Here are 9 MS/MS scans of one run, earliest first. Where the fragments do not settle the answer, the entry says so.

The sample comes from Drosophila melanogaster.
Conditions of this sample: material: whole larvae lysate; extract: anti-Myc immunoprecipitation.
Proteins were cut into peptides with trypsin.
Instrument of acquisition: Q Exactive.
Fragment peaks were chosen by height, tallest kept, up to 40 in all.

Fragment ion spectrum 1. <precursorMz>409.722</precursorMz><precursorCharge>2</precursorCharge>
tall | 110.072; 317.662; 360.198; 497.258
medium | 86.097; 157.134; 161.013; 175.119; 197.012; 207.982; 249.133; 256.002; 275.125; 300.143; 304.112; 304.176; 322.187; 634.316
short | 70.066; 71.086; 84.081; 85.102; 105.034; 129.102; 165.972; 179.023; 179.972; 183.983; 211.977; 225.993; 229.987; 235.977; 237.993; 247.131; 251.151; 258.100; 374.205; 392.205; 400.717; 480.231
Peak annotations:
- 86.097: imm(L/I)
- 110.072: imm(H)
- 157.134: a2
- 175.119: y1
- 247.131: internal HH-CO
- 249.133: y4++
- 251.151: internal IH
- 275.125: internal HH
- 304.176: b3-H2O
- 317.662: y5++
- 322.187: b3
- 360.198: y3
- 374.205: y6++
- 400.717: parent-H2O++
- 480.231: y4-NH3
- 497.258: y4
- 634.316: y5
Peptide call: AIHHGQR
Reliability: 99%
Modifications: none; Calculated mass: 817.4307 Da

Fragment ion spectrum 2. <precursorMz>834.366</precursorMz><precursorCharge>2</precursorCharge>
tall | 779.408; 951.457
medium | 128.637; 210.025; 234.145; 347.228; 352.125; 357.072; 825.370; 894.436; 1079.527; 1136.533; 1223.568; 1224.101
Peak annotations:
- 234.145: y2
- 347.228: y3
- 779.408: y9
- 825.370: parent-H2O++
- 894.436: y10
- 951.457: y11
- 1079.527: y12
- 1136.533: y13
- 1223.568: y14
Peptide call: EGGGSGSGQGDGGGGGFISK
Reliability: 90%
Modifications: none; Calculated mass: 1666.7183 Da

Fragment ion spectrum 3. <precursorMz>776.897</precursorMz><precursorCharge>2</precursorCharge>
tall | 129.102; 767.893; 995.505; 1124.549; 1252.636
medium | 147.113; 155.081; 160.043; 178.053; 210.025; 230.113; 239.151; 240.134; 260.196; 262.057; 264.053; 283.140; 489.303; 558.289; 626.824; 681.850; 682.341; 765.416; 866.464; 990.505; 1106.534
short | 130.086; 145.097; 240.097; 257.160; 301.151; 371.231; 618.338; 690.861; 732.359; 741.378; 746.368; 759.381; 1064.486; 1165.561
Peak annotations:
- 129.102: y1-H2O
- 130.086: y1-NH3
- 145.097: a2
- 147.113: y1
- 155.081: b2-H2O
- 230.113: internal TQ
- 257.160: internal QK
- 260.196: y2
- 283.140: b3-H2O
- 301.151: b3
- 371.231: y3-NH3
- 489.303: y4
- 558.289: b5
- 618.338: y5
- 626.824: y10++
- 681.850: y11-H2O++
- 682.341: y11-NH3++
- 690.861: y11++
- 741.378: y12++
- 765.416: y6
- 767.893: parent-H2O++
- 866.464: y7
- 995.505: y8
- 1064.486: b9
- 1106.534: y9-H2O
- 1124.549: y9
- 1252.636: y10
Peptide call: ATQKEETFETQIK
Reliability: 99%
Modifications: none; Calculated mass: 1551.7781 Da

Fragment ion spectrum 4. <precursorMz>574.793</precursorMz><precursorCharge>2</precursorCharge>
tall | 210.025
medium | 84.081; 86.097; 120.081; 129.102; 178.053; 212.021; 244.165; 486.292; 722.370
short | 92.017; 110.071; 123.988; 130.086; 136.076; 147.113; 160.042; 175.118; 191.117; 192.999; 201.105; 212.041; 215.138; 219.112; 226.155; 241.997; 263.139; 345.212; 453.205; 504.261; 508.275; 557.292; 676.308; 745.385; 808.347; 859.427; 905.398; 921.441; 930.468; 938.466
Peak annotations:
- 84.081: imm(K-NH3)
- 86.097: imm(L/I)
- 120.081: imm(F)
- 129.102: y1-H2O
- 130.086: y1-NH3
- 147.113: y1
- 191.117: a2
- 201.105: b2-H2O
- 219.112: b2
- 486.292: y4
- 745.385: y6
- 859.427: y7
- 930.468: y8
Peptide call: FAANC(+57.02)VPIEK
Reliability: 99%
Modifications: carbamidomethylation on C5; Calculated mass: 1147.5696 Da

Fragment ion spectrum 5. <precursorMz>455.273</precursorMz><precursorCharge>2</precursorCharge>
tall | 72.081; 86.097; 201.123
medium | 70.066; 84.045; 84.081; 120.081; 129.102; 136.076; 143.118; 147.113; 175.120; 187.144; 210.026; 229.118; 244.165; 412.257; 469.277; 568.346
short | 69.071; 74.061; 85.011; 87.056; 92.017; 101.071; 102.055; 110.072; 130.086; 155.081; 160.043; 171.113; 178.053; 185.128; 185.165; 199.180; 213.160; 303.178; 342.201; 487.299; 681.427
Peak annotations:
- 70.066: imm(P)
- 72.081: imm(V)
- 84.081: imm(K-NH3)
- 86.097: imm(L/I)
- 129.102: y1-H2O
- 130.086: y1-NH3
- 147.113: y1
- 155.081: internal GP
- 185.165: internal IV-CO
- 201.123: a2
- 213.160: internal IV
- 229.118: b2
- 342.201: b3
- 412.257: y4
- 469.277: y5
- 568.346: y6
- 681.427: y7
Peptide call: DLIVGPPAK
Reliability: 99%
Modifications: none; Calculated mass: 908.5331 Da

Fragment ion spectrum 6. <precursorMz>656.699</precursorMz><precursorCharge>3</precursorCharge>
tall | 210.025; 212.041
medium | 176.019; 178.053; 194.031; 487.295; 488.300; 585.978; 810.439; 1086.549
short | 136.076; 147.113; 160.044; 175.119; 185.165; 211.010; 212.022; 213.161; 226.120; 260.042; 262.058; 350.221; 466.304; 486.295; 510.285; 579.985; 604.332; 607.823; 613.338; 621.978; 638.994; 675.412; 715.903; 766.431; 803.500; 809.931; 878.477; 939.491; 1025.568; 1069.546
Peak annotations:
- 147.113: y1
- 185.165: a2
- 213.161: b2
- 350.221: b3
- 466.304: y8++
- 675.412: y6
- 715.903: y13++
- 766.431: y14++
- 803.500: y7
- 809.931: y15++
- 810.439: y15++ 13C
- 878.477: y16++
Peptide call: IVHSTPATDDKKLQSSLK
Reliability: 90%
Modifications: none; Calculated mass: 1967.0688 Da

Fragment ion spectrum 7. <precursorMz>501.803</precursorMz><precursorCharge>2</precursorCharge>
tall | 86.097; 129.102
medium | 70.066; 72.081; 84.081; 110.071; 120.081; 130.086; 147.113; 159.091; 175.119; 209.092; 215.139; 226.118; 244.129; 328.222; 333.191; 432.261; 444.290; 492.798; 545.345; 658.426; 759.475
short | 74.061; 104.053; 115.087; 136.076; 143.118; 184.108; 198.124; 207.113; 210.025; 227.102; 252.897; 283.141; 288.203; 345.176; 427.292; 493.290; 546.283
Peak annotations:
- 72.081: imm(V)
- 74.061: imm(T)
- 84.081: imm(K-NH3)
- 86.097: imm(L/I)
- 129.102: y1-H2O
- 130.086: y1-NH3
- 147.113: y1
- 159.091: imm(W)
- 215.139: internal TL
- 226.118: b2-H2O
- 227.102: b2-NH3
- 244.129: b2
- 328.222: internal TLI
- 333.191: y2
- 345.176: b3
- 427.292: internal TLIV
- 432.261: y3
- 444.290: y7++
- 492.798: parent-H2O++
- 493.290: parent-NH3++
- 545.345: y4
- 658.426: y5
- 759.475: y6
Peptide call: DKTLIVWK
Reliability: 99%
Modifications: none; Calculated mass: 1001.5910 Da

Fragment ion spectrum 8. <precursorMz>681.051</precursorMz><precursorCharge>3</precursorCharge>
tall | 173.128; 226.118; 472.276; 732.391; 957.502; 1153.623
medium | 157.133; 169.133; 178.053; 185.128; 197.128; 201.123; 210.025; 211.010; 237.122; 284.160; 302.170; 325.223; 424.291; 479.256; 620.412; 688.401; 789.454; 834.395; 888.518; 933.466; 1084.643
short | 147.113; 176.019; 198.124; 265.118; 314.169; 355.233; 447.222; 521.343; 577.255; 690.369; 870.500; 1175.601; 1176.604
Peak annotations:
- 147.113: y1
- 169.133: internal PV-CO
- 173.128: a2
- 197.128: internal PV
- 198.124: internal PQ-CO
- 201.123: b2
- 226.118: internal PQ
- 237.122: internal TY-CO
- 265.118: internal TY
- 284.160: b3-H2O
- 302.170: b3
- 325.223: internal PVK
- 424.291: internal PVKV
- 447.222: b4-H2O
- 472.276: y4
- 479.256: y8++
- 521.343: internal PVKVP
- 620.412: internal PVKVPV
- 732.391: y6
- 789.454: b7
- 888.518: b8
- 957.502: y8
- 1084.643: b10
- 1153.623: y10
Peptide call: TVTYPVKVPVPQPYPVEK
Reliability: 90%
Modifications: none; Calculated mass: 2040.1296 Da

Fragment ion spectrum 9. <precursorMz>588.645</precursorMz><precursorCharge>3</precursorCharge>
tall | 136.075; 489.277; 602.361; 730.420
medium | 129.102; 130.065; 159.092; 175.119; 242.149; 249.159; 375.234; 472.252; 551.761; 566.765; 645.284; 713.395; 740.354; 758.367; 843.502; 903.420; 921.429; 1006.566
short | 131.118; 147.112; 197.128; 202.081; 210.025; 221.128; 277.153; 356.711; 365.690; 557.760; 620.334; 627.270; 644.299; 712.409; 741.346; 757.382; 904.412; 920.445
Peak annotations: none made
Peptide call: unknown